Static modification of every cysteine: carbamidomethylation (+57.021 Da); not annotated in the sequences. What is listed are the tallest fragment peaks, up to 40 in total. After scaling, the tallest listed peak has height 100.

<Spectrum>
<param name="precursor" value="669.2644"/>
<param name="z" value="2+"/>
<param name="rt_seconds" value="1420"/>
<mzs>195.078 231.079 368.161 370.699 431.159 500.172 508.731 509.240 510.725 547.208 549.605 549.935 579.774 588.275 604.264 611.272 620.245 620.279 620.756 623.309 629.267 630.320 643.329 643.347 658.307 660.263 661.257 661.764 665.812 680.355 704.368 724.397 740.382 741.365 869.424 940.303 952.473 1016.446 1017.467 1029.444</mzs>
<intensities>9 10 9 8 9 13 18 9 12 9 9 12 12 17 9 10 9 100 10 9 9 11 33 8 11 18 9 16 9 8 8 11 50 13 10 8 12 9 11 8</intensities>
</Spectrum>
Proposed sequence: S[Phospho]PGM[Oxidation]EPPFSHR - 90%
Formula: C54H81N16O20PS | Monoisotopic mass: 1336.5271 Da | Cleavages seen: 4 of 10 | Source protein: Telomerase protein component 1 (TEP1, Q99973) | Precursor neutral mass: 1336.514 Da | Order not shown by the fragments: S1-G3, P7-R11
Marked peaks: 370.699 (y6++); 431.159 (internal PGM[Oxidation]E); 500.172 (b5-H3PO4); 508.731 (y8++); 620.279 (parent-H3PO4++); 643.329 (y5); 660.263 (parent-H2O++); 740.382 (y6); 869.424 (y7); 1016.446 (y8)

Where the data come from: The sample under study is from Homo sapiens. The digesting enzyme was trypsin. Acquisition instrument: autoflex.